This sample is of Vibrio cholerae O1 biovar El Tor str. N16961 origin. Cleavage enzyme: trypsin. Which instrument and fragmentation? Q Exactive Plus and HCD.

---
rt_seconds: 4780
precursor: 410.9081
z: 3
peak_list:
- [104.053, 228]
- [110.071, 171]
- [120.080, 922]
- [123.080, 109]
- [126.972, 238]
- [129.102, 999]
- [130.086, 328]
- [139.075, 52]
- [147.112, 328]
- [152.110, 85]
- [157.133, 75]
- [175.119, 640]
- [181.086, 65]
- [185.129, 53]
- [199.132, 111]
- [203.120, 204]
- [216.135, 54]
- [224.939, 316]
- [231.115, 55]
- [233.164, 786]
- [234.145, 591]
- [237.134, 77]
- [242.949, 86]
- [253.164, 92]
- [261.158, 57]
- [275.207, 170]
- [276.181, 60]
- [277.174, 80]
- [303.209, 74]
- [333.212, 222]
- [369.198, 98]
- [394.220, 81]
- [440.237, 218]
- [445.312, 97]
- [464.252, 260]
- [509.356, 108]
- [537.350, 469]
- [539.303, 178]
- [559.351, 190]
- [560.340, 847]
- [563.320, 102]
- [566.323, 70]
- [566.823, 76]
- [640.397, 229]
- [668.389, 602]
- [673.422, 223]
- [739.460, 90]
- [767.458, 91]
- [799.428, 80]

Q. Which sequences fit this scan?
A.
1. VLRPAMVMVSK, probability 99%

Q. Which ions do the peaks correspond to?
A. 147.112 (y1); 234.145 (y2); 333.212 (y3); 464.252 (y4); 563.320 (y5); 566.323 (y10^2+); 537.350 (b5); 668.389 (b6); 767.458 (b7); 129.102 (y1-H2O); 130.086 (y1-NH3); 216.135 (y2-H2O); 509.356 (a5); 640.397 (a6); 739.460 (a7); 104.053 (Imm-M); 566.823 (y10^2+ isotope)

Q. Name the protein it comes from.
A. Protein GrpE (grpE, O30862), residues 190 to 200.